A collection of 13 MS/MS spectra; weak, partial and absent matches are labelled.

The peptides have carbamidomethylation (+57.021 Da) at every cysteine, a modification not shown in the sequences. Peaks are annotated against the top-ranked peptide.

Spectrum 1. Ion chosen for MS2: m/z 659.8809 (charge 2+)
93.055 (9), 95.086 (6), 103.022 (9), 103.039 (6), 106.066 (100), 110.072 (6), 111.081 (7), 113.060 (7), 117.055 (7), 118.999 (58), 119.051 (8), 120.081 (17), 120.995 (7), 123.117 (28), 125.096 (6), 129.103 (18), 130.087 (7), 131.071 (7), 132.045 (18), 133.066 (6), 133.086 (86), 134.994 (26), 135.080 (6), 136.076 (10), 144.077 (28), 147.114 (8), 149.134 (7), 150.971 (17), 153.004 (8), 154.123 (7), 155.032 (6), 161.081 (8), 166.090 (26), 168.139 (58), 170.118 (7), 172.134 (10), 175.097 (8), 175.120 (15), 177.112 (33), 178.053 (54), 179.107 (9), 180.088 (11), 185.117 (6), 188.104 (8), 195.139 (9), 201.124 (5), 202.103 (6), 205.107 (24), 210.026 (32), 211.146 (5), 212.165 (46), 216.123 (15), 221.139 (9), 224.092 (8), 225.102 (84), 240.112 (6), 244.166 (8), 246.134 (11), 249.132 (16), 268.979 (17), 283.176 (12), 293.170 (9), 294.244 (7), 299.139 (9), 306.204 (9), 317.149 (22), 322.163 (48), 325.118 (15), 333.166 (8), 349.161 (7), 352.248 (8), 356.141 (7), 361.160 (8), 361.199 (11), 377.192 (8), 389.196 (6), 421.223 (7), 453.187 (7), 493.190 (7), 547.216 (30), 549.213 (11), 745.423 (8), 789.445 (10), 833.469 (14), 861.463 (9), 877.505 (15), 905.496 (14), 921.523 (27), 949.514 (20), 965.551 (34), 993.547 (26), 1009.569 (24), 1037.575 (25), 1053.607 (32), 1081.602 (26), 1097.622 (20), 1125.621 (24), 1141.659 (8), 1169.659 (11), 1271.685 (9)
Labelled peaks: no assignments
Match: no confident match

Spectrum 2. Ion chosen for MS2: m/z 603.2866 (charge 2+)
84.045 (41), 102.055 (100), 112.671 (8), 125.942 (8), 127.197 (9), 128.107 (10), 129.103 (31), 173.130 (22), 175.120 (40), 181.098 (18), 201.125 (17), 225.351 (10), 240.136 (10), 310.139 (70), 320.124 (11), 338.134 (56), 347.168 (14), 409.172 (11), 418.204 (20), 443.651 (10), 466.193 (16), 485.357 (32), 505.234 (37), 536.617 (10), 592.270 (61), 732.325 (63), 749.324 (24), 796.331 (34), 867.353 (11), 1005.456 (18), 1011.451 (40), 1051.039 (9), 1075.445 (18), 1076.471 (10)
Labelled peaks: no assignments
Match: not identified

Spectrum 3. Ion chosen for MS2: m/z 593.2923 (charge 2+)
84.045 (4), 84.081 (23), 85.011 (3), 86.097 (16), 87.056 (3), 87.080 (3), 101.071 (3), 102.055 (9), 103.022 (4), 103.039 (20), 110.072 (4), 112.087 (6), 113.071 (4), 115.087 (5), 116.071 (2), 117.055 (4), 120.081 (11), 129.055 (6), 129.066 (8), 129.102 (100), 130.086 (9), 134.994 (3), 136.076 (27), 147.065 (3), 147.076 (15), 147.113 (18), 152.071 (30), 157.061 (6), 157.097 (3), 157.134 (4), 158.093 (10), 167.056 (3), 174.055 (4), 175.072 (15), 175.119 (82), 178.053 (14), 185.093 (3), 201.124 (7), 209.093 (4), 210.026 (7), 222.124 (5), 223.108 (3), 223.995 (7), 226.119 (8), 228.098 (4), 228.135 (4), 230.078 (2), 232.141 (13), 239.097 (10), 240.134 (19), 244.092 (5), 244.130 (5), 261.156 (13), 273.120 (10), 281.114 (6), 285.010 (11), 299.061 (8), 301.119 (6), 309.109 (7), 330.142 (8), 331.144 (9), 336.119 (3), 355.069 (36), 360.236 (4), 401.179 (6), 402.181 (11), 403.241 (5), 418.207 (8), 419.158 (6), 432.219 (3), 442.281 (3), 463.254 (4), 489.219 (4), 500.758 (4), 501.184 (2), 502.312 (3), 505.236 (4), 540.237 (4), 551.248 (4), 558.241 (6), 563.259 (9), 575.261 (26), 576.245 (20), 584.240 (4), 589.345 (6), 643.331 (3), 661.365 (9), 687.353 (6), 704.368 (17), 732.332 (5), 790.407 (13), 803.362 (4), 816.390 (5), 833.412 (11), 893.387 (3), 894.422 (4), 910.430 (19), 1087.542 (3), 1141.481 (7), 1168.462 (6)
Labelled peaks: no assignments
Match: not identified

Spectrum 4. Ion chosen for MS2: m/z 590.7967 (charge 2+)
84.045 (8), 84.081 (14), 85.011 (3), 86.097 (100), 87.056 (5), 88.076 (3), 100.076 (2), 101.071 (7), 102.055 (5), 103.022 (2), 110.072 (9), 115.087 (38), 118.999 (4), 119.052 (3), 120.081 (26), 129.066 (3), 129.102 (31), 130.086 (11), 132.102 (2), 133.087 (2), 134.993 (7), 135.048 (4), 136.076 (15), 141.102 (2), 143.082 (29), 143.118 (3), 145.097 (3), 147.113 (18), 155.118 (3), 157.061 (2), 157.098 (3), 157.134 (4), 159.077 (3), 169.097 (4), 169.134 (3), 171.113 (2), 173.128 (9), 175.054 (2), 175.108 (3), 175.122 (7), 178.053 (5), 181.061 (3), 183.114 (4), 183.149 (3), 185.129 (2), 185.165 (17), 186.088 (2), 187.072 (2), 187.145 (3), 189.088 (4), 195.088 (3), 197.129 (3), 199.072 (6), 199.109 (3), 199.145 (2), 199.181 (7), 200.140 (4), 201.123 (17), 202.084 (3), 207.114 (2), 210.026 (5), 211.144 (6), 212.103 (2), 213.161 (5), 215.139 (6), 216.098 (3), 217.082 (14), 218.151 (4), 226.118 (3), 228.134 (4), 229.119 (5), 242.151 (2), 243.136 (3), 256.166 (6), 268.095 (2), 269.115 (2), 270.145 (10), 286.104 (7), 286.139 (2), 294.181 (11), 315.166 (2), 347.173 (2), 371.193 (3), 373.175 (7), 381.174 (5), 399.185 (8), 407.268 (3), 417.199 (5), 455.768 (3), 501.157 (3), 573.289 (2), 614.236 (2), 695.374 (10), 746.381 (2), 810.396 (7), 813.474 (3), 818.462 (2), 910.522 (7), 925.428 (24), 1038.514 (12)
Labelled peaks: no assignments
Match: not identified

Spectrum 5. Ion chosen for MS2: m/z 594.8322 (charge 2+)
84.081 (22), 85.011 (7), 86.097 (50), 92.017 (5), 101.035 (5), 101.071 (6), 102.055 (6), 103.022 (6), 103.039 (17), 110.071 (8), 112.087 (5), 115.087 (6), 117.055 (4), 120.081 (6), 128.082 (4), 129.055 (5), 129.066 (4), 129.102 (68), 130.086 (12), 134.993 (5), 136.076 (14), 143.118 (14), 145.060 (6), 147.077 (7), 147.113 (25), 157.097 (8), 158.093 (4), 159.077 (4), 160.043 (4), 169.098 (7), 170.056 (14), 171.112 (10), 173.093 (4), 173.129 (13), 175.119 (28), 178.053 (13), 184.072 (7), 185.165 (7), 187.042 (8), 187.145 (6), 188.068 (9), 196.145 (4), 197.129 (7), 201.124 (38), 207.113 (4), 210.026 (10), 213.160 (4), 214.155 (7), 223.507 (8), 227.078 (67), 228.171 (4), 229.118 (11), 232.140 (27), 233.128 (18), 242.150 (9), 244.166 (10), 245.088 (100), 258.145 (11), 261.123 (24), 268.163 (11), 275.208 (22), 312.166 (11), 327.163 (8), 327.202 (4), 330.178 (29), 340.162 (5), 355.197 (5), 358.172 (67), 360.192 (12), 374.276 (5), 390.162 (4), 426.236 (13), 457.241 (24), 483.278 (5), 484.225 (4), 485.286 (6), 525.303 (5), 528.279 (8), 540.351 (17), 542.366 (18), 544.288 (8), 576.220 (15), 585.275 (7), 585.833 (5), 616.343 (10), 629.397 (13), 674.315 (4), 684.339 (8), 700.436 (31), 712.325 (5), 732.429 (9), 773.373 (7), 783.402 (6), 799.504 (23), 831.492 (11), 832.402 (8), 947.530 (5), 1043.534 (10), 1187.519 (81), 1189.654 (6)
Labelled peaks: 147.11 y1 +K; 275.21 y2 +K; 732.43 y6; 242.15 b2 +LQ; 457.24 b4 +SQ; 129.10 y1-H2O; 130.09 y1-NH3; 214.16 a2; 585.83 prec-H2O++; 84.08 K-NH3 immonium; 86.10 L/I immonium; 101.07 Q immonium; 102.06 E immonium
Match: LQSQTENLKK
ID confidence: very low

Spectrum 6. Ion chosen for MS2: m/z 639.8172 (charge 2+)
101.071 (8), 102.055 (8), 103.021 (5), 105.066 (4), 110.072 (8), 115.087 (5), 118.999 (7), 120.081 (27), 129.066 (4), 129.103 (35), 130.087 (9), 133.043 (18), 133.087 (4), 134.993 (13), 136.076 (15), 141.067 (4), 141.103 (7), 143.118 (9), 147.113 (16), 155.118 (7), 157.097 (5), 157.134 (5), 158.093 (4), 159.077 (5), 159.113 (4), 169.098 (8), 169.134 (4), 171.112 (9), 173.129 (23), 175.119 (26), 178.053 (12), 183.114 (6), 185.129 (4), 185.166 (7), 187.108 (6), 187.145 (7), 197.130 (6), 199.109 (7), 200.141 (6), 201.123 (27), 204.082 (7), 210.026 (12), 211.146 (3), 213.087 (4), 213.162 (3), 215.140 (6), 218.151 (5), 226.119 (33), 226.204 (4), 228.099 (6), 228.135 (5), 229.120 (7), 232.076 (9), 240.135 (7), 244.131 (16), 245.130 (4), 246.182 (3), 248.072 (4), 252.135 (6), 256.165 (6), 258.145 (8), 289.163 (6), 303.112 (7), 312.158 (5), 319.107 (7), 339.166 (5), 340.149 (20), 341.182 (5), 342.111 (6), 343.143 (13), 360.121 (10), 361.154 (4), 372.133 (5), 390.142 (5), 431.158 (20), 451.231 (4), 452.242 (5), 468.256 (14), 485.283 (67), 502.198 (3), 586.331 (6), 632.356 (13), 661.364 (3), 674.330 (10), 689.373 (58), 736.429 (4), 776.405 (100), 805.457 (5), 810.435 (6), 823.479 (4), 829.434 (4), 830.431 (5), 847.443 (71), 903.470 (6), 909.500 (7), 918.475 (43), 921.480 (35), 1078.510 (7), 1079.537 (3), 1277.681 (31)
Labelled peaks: no assignments
Match: unassigned

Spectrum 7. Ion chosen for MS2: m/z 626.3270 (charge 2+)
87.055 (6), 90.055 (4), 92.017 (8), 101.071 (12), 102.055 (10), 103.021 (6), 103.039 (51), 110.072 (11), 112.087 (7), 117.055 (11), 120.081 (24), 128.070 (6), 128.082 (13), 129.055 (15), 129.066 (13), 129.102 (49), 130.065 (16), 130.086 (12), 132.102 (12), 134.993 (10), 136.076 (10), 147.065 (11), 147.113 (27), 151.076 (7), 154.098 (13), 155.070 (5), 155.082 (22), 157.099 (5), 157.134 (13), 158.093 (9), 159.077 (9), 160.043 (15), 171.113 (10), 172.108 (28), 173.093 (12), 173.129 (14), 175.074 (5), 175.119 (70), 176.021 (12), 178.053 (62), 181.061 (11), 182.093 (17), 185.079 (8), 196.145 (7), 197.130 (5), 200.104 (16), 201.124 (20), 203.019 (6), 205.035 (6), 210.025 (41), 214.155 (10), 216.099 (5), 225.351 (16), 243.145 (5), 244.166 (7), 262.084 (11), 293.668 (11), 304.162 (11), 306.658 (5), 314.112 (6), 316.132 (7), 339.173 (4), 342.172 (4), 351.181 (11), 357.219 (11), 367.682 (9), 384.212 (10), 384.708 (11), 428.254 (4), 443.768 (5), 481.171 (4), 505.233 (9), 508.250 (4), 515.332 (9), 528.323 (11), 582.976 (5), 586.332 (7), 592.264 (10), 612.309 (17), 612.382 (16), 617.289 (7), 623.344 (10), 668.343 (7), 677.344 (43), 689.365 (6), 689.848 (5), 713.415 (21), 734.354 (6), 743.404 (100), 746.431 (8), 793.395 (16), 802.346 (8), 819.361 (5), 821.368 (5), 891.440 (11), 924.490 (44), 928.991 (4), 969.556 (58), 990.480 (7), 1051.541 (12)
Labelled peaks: no assignments
Match: not identified

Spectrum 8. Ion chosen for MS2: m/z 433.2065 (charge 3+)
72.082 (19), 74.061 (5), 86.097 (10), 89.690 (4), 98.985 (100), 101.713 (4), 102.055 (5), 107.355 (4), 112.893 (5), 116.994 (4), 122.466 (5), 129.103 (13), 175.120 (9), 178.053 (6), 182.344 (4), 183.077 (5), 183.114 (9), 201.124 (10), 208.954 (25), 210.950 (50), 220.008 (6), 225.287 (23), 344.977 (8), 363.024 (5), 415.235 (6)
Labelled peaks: no assignments
Match: no confident match

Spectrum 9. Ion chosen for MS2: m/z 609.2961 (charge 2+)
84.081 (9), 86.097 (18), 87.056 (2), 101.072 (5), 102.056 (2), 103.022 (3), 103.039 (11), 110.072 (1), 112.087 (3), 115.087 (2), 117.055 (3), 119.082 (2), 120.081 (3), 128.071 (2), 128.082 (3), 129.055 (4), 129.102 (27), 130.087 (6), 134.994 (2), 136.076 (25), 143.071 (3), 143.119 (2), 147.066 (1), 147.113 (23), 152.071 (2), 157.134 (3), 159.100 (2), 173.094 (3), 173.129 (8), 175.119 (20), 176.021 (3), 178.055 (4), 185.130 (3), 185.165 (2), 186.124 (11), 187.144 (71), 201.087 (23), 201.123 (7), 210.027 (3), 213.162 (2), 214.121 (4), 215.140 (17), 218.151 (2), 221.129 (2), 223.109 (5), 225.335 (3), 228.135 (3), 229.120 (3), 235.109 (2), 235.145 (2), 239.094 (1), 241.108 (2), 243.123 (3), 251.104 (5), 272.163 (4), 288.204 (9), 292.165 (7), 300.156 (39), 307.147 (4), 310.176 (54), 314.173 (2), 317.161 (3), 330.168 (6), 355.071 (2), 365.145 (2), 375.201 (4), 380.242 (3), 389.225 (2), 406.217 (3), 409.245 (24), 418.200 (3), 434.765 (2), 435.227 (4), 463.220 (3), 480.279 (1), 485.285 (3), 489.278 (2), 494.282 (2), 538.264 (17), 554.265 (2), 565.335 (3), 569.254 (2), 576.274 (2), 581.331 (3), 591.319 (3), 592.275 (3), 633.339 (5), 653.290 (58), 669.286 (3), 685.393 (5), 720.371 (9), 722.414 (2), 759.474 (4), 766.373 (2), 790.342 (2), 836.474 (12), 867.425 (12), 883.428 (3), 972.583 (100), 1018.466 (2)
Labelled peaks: no assignments
Match: unknown

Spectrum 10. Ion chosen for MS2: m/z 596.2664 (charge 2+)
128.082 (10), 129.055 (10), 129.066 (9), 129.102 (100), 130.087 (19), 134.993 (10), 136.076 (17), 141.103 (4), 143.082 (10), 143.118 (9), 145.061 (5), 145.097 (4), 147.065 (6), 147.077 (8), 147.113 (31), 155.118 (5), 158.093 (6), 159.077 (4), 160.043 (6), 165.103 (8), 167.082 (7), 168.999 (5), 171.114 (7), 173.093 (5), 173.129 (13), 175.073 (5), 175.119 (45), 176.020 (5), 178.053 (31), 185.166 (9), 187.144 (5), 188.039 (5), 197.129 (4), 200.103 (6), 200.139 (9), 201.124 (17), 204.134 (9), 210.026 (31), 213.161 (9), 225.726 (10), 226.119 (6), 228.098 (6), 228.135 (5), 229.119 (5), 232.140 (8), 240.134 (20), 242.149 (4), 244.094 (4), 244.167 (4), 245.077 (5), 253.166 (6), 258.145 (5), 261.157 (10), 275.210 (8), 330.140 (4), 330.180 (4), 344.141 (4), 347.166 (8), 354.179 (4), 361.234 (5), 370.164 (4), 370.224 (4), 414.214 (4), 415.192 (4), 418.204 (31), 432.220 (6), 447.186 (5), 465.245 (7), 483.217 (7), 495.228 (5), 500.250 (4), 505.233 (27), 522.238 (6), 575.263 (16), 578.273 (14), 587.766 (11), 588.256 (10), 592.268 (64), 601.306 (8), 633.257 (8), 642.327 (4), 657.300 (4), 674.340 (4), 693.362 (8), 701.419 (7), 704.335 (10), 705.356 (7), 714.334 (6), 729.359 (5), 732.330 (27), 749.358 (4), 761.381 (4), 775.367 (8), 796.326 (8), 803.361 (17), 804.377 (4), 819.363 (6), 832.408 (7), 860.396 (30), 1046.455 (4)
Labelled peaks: no assignments
Match: unassigned

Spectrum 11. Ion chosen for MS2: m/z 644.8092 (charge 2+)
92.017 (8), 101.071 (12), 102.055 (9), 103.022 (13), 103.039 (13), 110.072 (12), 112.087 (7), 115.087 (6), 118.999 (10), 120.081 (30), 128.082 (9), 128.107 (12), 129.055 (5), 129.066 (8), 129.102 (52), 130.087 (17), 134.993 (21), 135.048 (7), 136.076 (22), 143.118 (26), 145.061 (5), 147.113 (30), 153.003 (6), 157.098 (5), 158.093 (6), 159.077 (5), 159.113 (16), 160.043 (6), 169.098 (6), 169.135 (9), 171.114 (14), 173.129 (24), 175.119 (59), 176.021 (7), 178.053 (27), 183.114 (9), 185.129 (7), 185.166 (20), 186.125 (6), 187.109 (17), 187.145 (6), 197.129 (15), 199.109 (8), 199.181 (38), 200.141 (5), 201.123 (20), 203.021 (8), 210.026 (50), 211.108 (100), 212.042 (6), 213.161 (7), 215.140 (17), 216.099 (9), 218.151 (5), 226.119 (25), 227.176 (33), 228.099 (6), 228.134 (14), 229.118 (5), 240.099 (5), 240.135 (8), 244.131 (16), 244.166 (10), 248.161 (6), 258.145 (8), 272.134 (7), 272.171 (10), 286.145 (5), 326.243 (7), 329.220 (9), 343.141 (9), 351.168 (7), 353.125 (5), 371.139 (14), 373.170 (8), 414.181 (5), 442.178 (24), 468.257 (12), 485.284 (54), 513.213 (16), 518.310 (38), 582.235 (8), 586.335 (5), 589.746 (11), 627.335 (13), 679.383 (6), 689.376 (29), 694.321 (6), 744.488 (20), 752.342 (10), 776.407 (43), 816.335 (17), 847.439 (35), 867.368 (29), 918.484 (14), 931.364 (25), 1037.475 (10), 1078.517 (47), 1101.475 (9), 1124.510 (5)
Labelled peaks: 175.12 y1 +R; 776.41 y6; 847.44 y7 +A; 918.48 y8 +A; 371.14 b3 +(pyro)-QMQ; 442.18 b4 +A; 513.21 b5 +A; 158.09 y1-NH3; 353.13 b3-H2O; 343.14 a3; 414.18 a4; 101.07 Q immonium; 112.09 R-NH3 immonium
Match: (pyro)-QMQAAIQSCLR
ID confidence: high

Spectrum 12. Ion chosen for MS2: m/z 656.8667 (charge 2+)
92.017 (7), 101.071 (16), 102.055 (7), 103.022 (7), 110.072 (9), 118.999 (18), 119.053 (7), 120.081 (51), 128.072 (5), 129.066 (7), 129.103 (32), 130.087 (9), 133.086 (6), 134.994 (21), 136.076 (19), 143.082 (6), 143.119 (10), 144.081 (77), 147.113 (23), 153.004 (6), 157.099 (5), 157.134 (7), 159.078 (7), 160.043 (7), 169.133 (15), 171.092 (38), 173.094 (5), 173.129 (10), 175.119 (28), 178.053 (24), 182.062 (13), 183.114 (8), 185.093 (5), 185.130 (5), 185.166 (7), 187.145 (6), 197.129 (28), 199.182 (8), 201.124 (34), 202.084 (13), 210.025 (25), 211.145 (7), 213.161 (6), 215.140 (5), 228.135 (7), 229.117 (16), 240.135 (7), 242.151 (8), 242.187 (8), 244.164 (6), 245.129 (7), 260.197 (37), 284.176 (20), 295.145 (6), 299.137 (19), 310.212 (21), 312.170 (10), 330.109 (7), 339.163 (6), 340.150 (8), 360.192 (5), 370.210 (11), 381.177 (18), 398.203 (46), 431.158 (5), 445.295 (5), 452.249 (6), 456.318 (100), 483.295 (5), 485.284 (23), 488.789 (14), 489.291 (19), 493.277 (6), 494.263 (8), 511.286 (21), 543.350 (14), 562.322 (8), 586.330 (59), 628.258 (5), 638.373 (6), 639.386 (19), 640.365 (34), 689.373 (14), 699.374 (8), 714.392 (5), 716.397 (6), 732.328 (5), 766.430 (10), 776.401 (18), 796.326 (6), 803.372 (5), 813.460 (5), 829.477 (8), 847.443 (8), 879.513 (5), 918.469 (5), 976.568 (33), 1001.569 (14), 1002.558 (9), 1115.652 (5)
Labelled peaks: no assignments
Match: no reliable match

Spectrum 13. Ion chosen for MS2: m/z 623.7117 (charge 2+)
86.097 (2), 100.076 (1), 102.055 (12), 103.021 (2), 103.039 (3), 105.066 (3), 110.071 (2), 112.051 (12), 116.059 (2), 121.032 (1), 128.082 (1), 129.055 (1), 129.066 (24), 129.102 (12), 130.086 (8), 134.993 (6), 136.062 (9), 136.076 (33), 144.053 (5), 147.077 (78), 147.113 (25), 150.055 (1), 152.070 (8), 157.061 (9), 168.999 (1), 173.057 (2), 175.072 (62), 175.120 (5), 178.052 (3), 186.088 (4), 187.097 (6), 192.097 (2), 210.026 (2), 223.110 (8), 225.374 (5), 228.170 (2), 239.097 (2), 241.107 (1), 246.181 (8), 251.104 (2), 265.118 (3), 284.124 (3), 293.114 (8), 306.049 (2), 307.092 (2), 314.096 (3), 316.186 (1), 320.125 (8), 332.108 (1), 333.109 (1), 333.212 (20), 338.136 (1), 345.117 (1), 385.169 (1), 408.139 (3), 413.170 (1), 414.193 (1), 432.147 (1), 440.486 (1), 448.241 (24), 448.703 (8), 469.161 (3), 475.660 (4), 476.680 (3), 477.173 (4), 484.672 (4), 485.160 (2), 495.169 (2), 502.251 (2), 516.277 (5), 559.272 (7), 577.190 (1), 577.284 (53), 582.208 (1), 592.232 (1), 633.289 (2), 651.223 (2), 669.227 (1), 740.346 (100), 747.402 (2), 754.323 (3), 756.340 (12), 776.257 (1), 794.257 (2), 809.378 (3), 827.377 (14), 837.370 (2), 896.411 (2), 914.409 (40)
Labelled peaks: no assignments
Match: no reliable match

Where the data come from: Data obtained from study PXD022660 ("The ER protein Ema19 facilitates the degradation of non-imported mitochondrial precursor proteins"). The study covers Chlamydomonas reinhardtii and Saccharomyces cerevisiae. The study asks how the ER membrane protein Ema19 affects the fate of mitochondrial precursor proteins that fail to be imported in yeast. Proteins were subjected to digestion with trypsin. The instrument used was Q Exactive HF. Note that fragments of known charge are reported as if singly charged.